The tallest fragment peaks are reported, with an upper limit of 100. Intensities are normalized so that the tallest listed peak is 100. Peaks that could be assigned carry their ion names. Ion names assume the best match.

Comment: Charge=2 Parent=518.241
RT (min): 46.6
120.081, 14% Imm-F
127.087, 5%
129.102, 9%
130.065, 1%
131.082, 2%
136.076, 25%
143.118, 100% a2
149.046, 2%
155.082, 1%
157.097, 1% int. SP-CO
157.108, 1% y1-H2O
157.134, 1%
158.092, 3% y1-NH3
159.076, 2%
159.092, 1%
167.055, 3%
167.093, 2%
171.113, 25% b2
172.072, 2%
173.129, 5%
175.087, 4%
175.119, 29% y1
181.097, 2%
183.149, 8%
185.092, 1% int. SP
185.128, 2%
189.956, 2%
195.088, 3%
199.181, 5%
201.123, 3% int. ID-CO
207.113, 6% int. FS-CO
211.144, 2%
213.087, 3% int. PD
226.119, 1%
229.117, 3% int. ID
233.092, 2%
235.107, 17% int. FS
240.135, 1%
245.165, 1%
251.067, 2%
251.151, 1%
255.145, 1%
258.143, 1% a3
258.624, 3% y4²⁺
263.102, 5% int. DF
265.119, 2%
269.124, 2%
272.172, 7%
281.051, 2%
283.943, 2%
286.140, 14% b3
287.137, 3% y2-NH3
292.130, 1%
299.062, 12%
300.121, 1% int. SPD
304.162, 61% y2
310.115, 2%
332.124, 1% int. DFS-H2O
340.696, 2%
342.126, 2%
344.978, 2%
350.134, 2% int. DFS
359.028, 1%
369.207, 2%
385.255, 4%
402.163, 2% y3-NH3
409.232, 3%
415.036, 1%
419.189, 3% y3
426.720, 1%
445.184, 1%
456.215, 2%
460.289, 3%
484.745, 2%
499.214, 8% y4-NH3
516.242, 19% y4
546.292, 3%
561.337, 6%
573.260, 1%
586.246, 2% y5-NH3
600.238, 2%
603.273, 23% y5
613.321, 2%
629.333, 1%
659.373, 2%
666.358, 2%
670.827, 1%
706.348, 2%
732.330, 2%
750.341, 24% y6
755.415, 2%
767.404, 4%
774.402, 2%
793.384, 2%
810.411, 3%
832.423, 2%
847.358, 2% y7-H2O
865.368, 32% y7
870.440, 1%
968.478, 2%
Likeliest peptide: GIDFSPDER
Estimated confidence: 99%
Modified residues: none; Formula: C44H66N12O17; Matched intensity: 67%; Bond coverage: 7 of 8; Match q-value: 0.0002; Taxon: Salpingoeca rosetta

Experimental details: The peptides come from proteins digested with trypsin.